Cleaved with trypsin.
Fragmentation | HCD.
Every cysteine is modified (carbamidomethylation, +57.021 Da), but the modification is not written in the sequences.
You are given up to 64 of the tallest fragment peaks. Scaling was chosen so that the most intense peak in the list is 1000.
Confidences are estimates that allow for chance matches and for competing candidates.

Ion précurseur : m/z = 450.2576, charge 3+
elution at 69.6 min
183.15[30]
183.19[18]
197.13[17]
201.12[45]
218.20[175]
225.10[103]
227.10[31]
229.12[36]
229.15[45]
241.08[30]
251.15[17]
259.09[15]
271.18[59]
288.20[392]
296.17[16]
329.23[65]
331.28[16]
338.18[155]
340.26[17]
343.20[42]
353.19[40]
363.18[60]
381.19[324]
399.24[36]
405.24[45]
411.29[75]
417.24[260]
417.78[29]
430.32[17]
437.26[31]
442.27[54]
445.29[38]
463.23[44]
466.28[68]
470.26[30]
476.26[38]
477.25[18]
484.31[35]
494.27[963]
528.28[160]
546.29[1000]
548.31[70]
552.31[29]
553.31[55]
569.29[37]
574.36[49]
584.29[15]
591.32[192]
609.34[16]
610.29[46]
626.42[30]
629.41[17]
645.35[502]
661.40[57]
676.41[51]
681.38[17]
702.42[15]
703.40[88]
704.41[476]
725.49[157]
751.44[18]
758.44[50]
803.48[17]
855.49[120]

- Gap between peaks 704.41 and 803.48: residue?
  The separation is 99.07, consistent with valine (V) at residue mass 99.07.

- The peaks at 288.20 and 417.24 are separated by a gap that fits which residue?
  The step is 129.04; glutamate (E) has residue mass 129.04 and matches it.

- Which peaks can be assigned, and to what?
    201.12 internal-VE-CO
  225.10 internal-SH
  229.12 internal-VE
  241.08 internal-EE-H2O
  251.15 internal-HL
  259.09 internal-EE
  271.18 y(2)-NH3
  288.20 y(2)
  296.17 b(5)++
  338.18 internal-SHL
  353.19 a(3)
  363.18 b(3)-H2O
  381.19 b(3)
  399.24 y(3)-H2O
  417.24 y(3)
  466.28 a(4)
  476.26 b(4)-H2O
  494.27 b(4)
  528.28 y(4)-H2O
  546.29 y(4)
  553.31 y(9)++
  591.32 b(5)
  645.35 y(5)
  676.41 a(6)
  681.38 internal-PLVEEL
  704.41 b(6)
  758.44 y(6)
  803.48 b(7)
  855.49 y(7)

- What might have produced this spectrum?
    (+43.01)-ISHLPLVEELR | confident

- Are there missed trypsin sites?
  It has none.